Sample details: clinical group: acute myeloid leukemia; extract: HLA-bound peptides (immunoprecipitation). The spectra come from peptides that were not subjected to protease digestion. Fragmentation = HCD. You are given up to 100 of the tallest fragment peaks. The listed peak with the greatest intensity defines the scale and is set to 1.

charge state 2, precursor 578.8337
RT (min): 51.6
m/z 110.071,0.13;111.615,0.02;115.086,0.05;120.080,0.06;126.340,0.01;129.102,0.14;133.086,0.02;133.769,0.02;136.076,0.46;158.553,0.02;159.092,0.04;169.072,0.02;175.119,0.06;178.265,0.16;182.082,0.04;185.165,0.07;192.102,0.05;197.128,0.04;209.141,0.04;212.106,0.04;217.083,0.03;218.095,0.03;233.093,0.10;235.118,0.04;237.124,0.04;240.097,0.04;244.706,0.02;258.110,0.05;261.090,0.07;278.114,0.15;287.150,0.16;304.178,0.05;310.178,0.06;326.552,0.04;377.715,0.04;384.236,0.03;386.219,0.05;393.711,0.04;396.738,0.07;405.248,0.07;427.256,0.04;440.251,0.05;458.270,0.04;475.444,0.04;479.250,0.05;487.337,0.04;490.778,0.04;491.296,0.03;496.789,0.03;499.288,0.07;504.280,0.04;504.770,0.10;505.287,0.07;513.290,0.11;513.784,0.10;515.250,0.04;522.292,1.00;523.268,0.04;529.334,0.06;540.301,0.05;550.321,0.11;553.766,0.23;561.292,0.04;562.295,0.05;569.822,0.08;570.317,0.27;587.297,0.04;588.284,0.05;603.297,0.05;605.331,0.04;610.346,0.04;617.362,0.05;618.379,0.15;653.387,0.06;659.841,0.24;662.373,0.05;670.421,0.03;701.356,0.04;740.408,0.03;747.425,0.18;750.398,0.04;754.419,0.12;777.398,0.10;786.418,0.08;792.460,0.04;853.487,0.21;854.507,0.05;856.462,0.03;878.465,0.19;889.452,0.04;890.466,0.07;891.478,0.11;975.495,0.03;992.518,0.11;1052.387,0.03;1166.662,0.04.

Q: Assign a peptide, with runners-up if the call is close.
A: FRVHIRSEL - 0.99

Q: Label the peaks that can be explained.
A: y(4) = 504.280, y(5) = 617.362, y(6) = 754.419, y(6)++ = 377.715, y(7) = 853.487, y(7)++ = 427.256, b(2) = 304.178, b(4) = 540.301, b(5) = 653.387, b(6)++ = 405.248, b(8)++ = 513.290, y(8)-NH3++ = 496.789, b(2)-NH3 = 287.150, b(3)-NH3 = 386.219, b(4)-H2O = 522.292, b(4)-NH3 = 523.268, b(6)-NH3 = 792.460, b(6)-NH3++ = 396.738, b(7)-NH3++ = 440.251, b(8)-NH3++ = 504.770, precursor-H2O++ = 569.822, precursor-NH3++ = 570.317, imm H = 110.071, imm F = 120.080